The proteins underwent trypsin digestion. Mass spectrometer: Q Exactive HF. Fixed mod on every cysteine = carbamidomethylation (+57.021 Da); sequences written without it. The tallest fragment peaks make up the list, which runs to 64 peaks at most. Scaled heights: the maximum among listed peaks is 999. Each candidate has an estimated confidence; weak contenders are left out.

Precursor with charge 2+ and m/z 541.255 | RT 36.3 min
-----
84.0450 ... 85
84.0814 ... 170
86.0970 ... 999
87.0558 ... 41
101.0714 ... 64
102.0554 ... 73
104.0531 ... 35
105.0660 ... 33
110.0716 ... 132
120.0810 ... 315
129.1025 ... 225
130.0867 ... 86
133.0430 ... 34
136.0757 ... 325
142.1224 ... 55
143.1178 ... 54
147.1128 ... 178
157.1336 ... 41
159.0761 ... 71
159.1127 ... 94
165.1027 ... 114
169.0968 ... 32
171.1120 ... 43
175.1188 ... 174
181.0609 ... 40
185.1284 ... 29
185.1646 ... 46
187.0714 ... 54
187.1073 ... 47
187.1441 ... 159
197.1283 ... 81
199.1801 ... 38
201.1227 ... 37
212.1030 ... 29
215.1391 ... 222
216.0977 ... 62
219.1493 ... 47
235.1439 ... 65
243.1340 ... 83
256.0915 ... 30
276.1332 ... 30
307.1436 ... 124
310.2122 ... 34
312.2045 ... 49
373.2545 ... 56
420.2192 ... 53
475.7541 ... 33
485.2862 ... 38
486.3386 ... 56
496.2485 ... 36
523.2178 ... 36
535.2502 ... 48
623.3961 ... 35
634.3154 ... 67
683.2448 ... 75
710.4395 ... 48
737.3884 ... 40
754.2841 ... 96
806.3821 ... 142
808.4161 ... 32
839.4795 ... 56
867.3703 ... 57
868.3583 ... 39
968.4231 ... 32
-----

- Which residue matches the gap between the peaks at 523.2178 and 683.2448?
  The gap is 160.0270, which matches cysteine (C) with carbamidomethylation, residue mass 160.0306.

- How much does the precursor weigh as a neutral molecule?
  Taking the proton mass 1.00728 off the m/z and then multiplying by 2 gives 1080.495 Da.

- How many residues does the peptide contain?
  Its length is 9 residues.

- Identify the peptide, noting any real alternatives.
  {"ITLACTDCK": "99%"}

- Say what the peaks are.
  immonium K-17 (84.0814), immonium L/I (86.0970), y1-18 (129.1025), y1-17 (130.0867), immonium C(cam) (133.0430), y1 (147.1128), a2 (187.1441), b2-18 (197.1283), b2 (215.1391), y2 (307.1436), b3-18 (310.2122), y4 (523.2178), y5 (683.2448), y6 (754.2841), y7 (867.3703), y8 (968.4231)
Likely interfering peptide: LEESHIVVR, 2+, precursor 541.30. Ions: y1 (175.1188), b2 (243.1340), y3 (373.2545), y4 (486.3386), y5 (623.3961), b7 (808.4161), y7 (839.4795)